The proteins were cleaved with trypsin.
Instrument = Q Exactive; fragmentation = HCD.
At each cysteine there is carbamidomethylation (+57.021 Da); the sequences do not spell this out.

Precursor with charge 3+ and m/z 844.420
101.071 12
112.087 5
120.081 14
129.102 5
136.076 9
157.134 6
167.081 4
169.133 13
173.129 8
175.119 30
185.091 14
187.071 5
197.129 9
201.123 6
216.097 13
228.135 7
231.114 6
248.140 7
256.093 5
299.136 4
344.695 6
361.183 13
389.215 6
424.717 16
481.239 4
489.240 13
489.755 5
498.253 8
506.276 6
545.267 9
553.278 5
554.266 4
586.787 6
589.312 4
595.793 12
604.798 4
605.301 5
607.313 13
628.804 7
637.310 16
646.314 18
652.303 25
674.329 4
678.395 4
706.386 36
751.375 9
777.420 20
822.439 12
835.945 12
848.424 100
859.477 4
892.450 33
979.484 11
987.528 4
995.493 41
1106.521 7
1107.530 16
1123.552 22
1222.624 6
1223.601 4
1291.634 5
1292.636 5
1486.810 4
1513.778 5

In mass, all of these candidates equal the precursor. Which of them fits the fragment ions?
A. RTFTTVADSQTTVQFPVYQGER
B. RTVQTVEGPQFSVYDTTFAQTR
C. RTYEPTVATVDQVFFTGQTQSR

A, RTFTTVADSQTTVQFPVYQGER. The b and y ion matches total 20 for A, 1 for B and 2 for C.

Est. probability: 0.99
Ions assigned: imm Q = 101.07, imm R-NH3 = 112.09, imm F = 120.08, imm Y = 136.08, PV-CO internal = 169.13, TV-CO internal = 173.13, y1 = 175.12, AD internal = 187.07, PV internal = 197.13, TV internal = 201.12, SQ internal = 216.10, VQ internal = 228.14, b6-H2O(2+) = 344.70, y3 = 361.18, b7(2+) = 389.22, y7(2+) = 424.72, b9-H2O(2+) = 481.24, y4 = 489.24, y8(2+) = 498.25, b4 = 506.28, b10-H2O(2+) = 545.27, y9-H2O(2+) = 553.28, b5-H2O = 589.31, b11-H2O(2+) = 595.79, b11(2+) = 604.80, b11(2+) M+1 = 605.30, b5 = 607.31, b12-H2O(2+) = 646.31, y5 = 652.30, a6 = 678.40, b6 = 706.39, y6 = 751.38, b7 = 777.42, y7 = 848.42, b8 = 892.45, b9 = 979.48, y8 = 995.49, y9-NH3 = 1106.52, b10 = 1107.53, y9 = 1123.55, y10 = 1222.62, b12-H2O = 1291.63, b12-H2O M+1 = 1292.64